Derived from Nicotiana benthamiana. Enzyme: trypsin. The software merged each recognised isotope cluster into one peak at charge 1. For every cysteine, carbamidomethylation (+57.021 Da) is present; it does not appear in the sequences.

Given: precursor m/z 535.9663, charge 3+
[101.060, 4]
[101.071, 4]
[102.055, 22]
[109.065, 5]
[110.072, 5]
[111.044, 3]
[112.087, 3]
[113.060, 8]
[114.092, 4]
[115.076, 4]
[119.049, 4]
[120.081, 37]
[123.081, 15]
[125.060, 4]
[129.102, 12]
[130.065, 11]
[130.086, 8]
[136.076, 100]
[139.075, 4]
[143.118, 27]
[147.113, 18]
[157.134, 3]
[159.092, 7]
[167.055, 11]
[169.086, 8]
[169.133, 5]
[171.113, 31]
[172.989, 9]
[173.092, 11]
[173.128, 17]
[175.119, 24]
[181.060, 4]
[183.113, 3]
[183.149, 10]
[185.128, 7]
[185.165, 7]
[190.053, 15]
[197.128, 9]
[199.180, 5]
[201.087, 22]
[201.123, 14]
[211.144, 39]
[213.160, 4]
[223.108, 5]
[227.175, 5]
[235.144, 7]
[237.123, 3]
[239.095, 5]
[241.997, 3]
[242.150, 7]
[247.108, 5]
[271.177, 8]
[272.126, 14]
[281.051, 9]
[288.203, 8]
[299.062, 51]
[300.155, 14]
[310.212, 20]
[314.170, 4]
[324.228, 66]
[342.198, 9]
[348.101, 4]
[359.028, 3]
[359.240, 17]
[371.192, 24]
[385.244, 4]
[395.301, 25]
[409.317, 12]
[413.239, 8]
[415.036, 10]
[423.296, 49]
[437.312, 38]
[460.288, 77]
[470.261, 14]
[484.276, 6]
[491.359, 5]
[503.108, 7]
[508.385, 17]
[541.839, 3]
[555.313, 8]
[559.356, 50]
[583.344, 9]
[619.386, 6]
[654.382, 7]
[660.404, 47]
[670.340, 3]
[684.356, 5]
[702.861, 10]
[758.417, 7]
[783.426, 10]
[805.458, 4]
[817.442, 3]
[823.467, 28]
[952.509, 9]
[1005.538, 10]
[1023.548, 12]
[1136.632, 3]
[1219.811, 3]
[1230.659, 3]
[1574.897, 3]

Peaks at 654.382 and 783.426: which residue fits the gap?
The residue mass of glutamate (E) is 129.043, which matches the gap of 129.044.

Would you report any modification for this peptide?
The answer is no.

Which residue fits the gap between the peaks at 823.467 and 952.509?
Between the peaks lies a gap of 129.042, matching glutamate (E), for which the residue mass is 129.043.

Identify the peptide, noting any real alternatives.
VAAEVIAEYTVTALR
Certainty: firm, 99%

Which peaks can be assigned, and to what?
175.119 (y1), 288.203 (y2), 359.240 (y3), 460.288 (y4), 559.356 (y5), 660.404 (y6), 823.467 (y7), 952.509 (y8), 1023.548 (y9), 1136.632 (y10), 171.113 (b2), 242.150 (b3), 371.192 (b4), 470.261 (b5), 583.344 (b6), 654.382 (b7), 783.426 (b8), 271.177 (y2-NH3), 805.458 (y7-H2O), 1005.538 (y9-H2O), 143.118 (a2), 272.126 (int(AAE)), 300.155 (int(AEV)), 314.170 (int(IAE)), 385.244 (int(VTAL)), 413.239 (int(AEVI)), 102.055 (imm(E)), 112.087 (imm(R-NH3)), 136.076 (imm(Y))

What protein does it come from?
Fructose-bisphosphate aldolase (LOC104245697, A0A1U7YCG5, Nicotiana sylvestris), residues 238 to 252 (shared; other genes: 1).

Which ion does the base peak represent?
That's imm(Y) at m/z 136.076, in other words the immonium ion of tyrosine.

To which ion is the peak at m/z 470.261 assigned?
The peak at m/z 470.261 is the ion b5, which here means the first 5 residues (VAAEV), charge 1+.

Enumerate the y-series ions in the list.
y1, y2, y3, y4, y5, y6, y7, y8, y9 and y10.